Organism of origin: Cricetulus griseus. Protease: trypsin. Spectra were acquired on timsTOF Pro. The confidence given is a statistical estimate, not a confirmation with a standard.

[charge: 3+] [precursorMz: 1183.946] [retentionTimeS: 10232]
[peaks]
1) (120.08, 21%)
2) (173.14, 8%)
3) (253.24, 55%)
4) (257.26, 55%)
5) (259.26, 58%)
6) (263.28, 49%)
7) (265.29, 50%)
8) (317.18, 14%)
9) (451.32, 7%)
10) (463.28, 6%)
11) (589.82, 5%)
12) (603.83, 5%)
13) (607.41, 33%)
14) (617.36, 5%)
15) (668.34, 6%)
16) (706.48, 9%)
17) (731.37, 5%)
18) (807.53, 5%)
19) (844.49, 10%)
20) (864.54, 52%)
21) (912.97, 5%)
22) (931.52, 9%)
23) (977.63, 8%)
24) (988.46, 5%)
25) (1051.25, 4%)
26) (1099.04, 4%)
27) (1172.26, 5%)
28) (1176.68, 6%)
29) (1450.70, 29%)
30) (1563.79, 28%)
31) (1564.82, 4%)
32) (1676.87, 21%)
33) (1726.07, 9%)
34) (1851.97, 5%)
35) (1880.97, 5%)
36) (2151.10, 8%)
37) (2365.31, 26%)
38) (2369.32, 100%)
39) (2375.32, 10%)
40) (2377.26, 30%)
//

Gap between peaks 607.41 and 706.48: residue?
The residue matching the gap of 99.07 is valine (V), residue mass 99.07.

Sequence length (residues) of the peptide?
29 residues.

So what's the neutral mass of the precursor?
Evaluating 3 × (m/z − 1.00728) gives 3548.816 Da.

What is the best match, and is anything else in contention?
[TMTpro]-ASPGNLSQFEDILFGSNDMSASIGTVGVK[TMTpro], probability 99%

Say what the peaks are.
y6: 864.54
y3: 607.41
b11: 1450.70
b12: 1563.79
b13: 1676.87
imm(F): 120.08
b6: 844.49
y4: 706.48
b7: 931.52
y7: 977.63
y1: 451.32
b2: 463.28
b15: 1880.97
b4: 617.36
y5: 807.53
y13-H2O: 1564.82

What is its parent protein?
DNA mismatch repair protein (Msh2, A0A8C2QPM9), residues 123 to 151; number of other genes with the same peptide: 1.

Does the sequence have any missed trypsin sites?
Missed sites: 0.

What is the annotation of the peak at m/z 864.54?
That's y6 at m/z 864.54, in other words the last 6 residues (GTVGVK), charge 1+.